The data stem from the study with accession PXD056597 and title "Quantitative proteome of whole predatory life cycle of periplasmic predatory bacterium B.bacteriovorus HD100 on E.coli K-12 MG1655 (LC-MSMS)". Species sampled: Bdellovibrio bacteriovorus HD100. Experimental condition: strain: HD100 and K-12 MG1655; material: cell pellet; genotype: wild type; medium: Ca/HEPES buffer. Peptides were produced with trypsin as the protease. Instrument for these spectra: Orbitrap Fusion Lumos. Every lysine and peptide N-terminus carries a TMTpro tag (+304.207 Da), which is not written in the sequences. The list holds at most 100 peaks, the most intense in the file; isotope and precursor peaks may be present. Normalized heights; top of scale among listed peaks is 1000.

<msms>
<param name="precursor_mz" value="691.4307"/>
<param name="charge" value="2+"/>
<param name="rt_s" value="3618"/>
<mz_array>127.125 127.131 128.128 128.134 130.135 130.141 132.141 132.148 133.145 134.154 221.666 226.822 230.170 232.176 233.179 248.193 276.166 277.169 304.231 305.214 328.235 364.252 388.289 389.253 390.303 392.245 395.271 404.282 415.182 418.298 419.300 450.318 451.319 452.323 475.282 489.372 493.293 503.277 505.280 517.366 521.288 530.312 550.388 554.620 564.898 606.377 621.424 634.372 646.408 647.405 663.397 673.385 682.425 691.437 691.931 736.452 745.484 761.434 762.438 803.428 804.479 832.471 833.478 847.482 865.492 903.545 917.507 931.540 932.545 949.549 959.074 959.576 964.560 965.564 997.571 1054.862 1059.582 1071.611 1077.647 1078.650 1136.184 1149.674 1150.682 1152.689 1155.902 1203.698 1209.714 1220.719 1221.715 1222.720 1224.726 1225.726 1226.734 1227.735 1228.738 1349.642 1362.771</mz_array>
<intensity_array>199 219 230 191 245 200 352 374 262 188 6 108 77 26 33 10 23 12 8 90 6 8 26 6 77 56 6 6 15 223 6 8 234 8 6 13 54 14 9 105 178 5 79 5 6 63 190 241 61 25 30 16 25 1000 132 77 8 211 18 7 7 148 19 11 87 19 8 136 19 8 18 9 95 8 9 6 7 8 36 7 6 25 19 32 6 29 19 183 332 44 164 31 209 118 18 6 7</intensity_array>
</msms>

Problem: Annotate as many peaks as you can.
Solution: 132.148 = tag reporter, 132.141 = tag reporter, 133.145 = tag reporter, 130.135 = tag reporter, 451.319 = y1, 128.128 = tag reporter, 418.298 = b1, 127.131 = tag reporter, 761.434 = b4, 130.141 = tag reporter, 127.125 = tag reporter, 128.134 = tag reporter, 621.424 = y3, 134.154 = tag reporter, 832.471 = b5, 931.540 = b6, 517.366 = b2, 964.560 = y6, 305.214 = tag ion, 865.492 = y5, 550.388 = y2, 390.303 = a1, 736.452 = y4, 646.408 = b3, 647.405 = b3 13C, 682.425 = p-H2O²⁺, 932.545 = b6 13C, 903.545 = a6, 833.478 = b5 13C, 762.438 = b4 13C, 415.182 = int VEDA, 489.372 = a2, 847.482 = y5-H2O, 452.323 = y1 13C, 965.564 = y6 13C, 804.479 = a5, 419.300 = b1 13C

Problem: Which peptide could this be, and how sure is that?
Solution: LVEDAVK
Confidence: near certain
Other contenders: none found